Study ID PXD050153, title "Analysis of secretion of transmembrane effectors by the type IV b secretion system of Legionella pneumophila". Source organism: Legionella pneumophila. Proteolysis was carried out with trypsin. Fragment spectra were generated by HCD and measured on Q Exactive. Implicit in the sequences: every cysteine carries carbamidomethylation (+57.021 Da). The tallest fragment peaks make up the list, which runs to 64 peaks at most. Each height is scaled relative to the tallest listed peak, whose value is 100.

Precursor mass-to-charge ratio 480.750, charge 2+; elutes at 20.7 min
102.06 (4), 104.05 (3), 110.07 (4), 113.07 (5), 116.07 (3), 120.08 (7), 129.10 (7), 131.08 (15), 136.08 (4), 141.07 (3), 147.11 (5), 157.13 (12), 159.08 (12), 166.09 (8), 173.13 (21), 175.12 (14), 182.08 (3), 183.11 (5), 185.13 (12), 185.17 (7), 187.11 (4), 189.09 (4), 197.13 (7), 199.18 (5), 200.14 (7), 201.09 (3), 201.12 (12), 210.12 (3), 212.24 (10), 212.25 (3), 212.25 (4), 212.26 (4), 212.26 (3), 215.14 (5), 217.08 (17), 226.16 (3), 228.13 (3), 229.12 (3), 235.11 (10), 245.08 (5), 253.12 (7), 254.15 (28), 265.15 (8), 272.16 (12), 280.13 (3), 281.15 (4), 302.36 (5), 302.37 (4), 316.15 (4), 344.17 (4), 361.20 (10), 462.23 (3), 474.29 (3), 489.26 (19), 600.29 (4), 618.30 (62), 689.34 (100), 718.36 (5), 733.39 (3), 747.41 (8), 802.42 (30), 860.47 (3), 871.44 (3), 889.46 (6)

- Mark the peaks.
  175.12: y1
361.20: y2
489.26: y3
618.30: y4
689.34: y5
802.42: y6
889.46: y7
159.08: b2
272.16: b3
344.17: y2-NH3
600.29: y4-H2O
871.44: y7-H2O
141.07: b2-H2O
254.15: b3-H2O
131.08: a2
157.13: internal-LA-CO
173.13: internal-SL-CO
183.11: internal-SL-H2O
185.13: internal-LA
201.09: internal-AE
201.12: internal-SL
102.06: immonium E

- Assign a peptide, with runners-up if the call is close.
  ASLAEQWR
Confidence: high
Other possibilities: -

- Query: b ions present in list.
  b2 and b3.

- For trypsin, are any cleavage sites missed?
  Count: 0.

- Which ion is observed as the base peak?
  The peak at m/z 689.34 is the ion y5, which here means the last 5 residues (AEQWR), charge 1+.

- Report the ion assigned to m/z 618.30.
  Peak at m/z 618.30, assigned y4: the last 4 residues (EQWR), charge 1+.